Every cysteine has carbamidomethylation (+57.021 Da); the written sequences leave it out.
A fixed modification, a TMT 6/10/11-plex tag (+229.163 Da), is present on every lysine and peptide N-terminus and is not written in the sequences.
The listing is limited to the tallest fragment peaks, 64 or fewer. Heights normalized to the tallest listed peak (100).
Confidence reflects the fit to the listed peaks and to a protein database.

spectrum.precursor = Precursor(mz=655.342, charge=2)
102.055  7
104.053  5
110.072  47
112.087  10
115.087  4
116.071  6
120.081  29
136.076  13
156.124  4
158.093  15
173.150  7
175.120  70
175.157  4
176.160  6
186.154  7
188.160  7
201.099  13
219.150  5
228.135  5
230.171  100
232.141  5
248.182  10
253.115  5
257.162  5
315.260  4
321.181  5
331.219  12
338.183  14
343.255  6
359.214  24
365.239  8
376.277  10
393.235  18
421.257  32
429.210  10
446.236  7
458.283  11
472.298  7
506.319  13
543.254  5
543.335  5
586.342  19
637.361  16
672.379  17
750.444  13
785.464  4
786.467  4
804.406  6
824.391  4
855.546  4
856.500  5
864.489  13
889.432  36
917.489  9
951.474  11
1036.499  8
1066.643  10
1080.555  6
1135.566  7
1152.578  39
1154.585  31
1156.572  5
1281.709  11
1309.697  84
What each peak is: 175.120 (y1 +R), 421.257 (y3 +FV), 951.474 (y8), 359.214 (b1 +E), 458.283 (b2 +V), 586.342 (b3 +Q), 889.432 (b6 +MGD), 1036.499 (b7 +F), 1135.566 (b8 +V), 158.093 (y1-NH3), 257.162 (y2-NH3), 331.219 (a1), 102.055 (immonium E), 104.053 (immonium M), 112.087 (immonium R-NH3), 120.081 (immonium F), 230.171 (whole tag)
Top candidate: EVQMGDFVR
Confidence: confident
Alternatives: none close
Modified residues: only the fixed ones | Molecular formula: C54[13C]4H93N14[15N]O17S | Cleavages seen: 6 of 8 | From protein: Peptidyl-prolyl cis-trans isomerase FKBP10 (FKBP10, Q96AY3) | Location: 58-66 | Protein's organism: Homo sapiens

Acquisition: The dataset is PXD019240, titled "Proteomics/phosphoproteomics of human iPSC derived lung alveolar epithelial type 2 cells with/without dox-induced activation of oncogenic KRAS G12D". The analysed material came from Homo sapiens. Conditions of this sample: strain: iPSC line with NKX2-1 GFP and SFTPC tdTomato reporters; material: iPSC-derived alveolar epithelial type 2 cells; genotype: doxycycline-inducible KRAS G12D in AAVS1; extract: whole proteome; tmt mix: doxycycline vs vehicle. The protein sample was treated with trypsin for digestion. MS instrument: Q Exactive HF-X. Multiply charged fragments may be listed at their singly charged m/z, since the data were charge-deconvoluted.